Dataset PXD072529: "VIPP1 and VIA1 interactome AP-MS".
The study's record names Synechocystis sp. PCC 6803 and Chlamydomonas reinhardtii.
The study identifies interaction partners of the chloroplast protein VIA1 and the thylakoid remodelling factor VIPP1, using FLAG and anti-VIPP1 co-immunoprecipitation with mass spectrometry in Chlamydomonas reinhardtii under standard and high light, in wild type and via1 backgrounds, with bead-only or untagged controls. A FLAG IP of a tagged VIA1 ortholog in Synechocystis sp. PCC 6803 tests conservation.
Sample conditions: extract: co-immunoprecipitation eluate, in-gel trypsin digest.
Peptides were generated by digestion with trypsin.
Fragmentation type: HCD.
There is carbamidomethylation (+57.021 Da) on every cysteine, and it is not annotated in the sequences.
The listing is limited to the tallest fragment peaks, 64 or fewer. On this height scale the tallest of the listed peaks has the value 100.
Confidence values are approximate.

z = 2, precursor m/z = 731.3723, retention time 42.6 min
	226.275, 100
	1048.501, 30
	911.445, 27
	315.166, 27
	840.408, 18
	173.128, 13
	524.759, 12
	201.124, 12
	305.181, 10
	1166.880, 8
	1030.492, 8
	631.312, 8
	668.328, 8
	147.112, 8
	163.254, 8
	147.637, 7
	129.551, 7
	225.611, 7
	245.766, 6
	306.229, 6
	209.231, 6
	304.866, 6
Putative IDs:
* SLNVHATAFSESAK: 99%
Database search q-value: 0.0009 | Protein: Large ribosomal subunit protein uL15/eL18 domain-containing protein (CHLRE_14g612450v5, A0A2K3CXF2)
Identified fragments:
| m/z | ion |
|---|---|
| 147.112 | y1 |
| 305.181 | y3 |
| 668.328 | y6 |
| 840.408 | y8 |
| 911.445 | y9 |
| 1048.501 | y10 |
| 524.759 | y10 2+ |
| 631.312 | y12 2+ |
| 201.124 | b2 |
| 315.166 | b3 |
| 1030.492 | y10-H2O |
| 173.128 | a2 |